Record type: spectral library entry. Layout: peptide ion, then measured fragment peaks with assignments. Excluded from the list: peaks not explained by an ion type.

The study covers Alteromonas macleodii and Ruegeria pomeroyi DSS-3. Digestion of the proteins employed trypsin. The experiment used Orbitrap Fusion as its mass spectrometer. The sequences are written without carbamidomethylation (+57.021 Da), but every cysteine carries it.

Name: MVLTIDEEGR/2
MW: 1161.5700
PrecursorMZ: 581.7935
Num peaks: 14
175.119 270 y1
203.121 945 a2
231.116 463 b2
232.140 130 y2
344.199 58 b3
361.182 85 y3
427.237 59 b4-H2O
490.225 234 y4
605.251 309 y5
718.336 312 y6
819.383 531 y7
914.453 79 y8-H2O
932.464 999 y8
1031.527 127 y9
Confidence: near certain

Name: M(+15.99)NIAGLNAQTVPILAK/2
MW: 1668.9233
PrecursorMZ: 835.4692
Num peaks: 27
157.133 111 IA-CO internal
183.149 149 PI-CO internal
185.128 120 IA internal
197.128 87 VP internal
198.087 144 b2-CH4SO
200.139 95 y2-H2O
201.122 118 y2-NH3
211.143 187 PI internal
218.150 150 y2
228.134 85 NI internal
245.058 132 b2-NH3
262.085 784 b2
311.171 210 b3-CH4SO
324.227 140 PIL internal
331.234 231 y3
347.175 155 a3
375.169 832 b3
395.262 99 PILA internal
446.209 96 b4
503.225 74 b5
541.371 999 y5
640.442 102 y6
741.482 109 y7
940.589 132 y9
1054.625 186 y10
1224.735 259 y12
1295.766 284 y13
Confidence: near certain

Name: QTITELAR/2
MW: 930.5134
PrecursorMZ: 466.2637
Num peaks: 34
158.092 62 y1-NH3
175.119 274 y1
185.128 18 LA internal
187.144 74 TI-CO internal
197.128 41 TI-H2O internal
202.118 61 a2
203.103 53 TE-CO internal
212.103 298 b2-H2O
213.087 87 b2-NH3
215.139 76 TI internal
229.129 88 y2-NH3
230.113 59 b2
231.097 100 TE internal
246.156 152 y2
295.168 20 y5++
325.186 55 b3-H2O
326.169 48 b3-NH3
342.213 61 y3-NH3
344.181 61 ITE internal
359.239 383 y3
427.219 76 b4-NH3
457.259 437 prec-H2O++
470.272 57 y4-H2O
488.283 375 y4
555.277 48 b5-H2O
556.266 29 b5-NH3
571.320 41 y5-H2O
572.309 30 y5-NH3
589.329 999 y5
668.361 27 b6-H2O
684.405 26 y6-H2O
702.414 563 y6
785.450 24 y7-H2O
803.461 130 y7
Confidence: near certain

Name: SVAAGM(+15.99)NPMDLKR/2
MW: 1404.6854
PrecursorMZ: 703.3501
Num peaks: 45
159.113 999 a2
175.119 510 y1
187.108 918 b2
200.103 140 AAG internal
205.064 71 GM(+15.99) internal
212.104 46 NP internal
240.135 61 b3-H2O
258.145 745 b3
262.085 51 M(+15.99)N internal
276.101 63 AGM(+15.99) internal
303.213 127 y2
319.107 88 GM(+15.99)N internal
329.181 74 b4
344.127 66 PMD internal
347.138 86 AAGM(+15.99) internal
358.211 40 a5
368.193 84 b5-H2O
380.213 43 y6++
386.206 52 b5
390.143 66 AGM(+15.99)N internal
416.298 419 y3
437.238 59 y7++
507.264 111 y9-CH4SO++
510.751 58 y8++
531.324 127 y4
539.263 176 y9++
542.781 120 y10-CH4SO++
566.267 59 y10-NH3++
574.781 201 y10++
578.299 208 y11-CH4SO++
610.299 298 y11++
662.360 83 y5
671.348 102 prec-CH4SO++
742.395 51 y6-NH3
759.417 996 y6
856.435 135 y7-NH3
873.461 497 y7
956.496 147 y8-CH4SO
1013.517 471 y9-CH4SO
1020.495 100 y8
1077.515 356 y9
1084.554 292 y10-CH4SO
1148.554 201 y10
1155.594 307 y11-CH4SO
1219.592 230 y11
Confidence: near certain

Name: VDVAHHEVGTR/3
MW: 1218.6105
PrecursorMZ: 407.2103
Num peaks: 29
158.092 121 y1-NH3
159.076 105 GT internal
175.119 401 y1
181.109 129 AH-CO internal
187.107 403 a2
209.103 232 AH internal
215.103 338 b2
239.113 32 HE-CO internal
258.144 31 VGT internal
267.108 103 HE internal
275.124 87 HH internal
308.171 124 VAH internal
316.164 33 y3-NH3
333.188 199 y3
349.682 360 y6++
418.211 503 y7++
423.197 123 DVAH internal
432.257 305 y4
453.731 265 y8++
494.262 99 y9-H2O++
494.761 114 y9-H2O++ iso1
503.264 164 y9++
543.291 40 y5-H2O
552.262 30 y10-NH3++
560.778 465 y10++
561.294 506 y5
698.357 999 y6
835.411 135 y7
906.447 151 y8
Confidence: near certain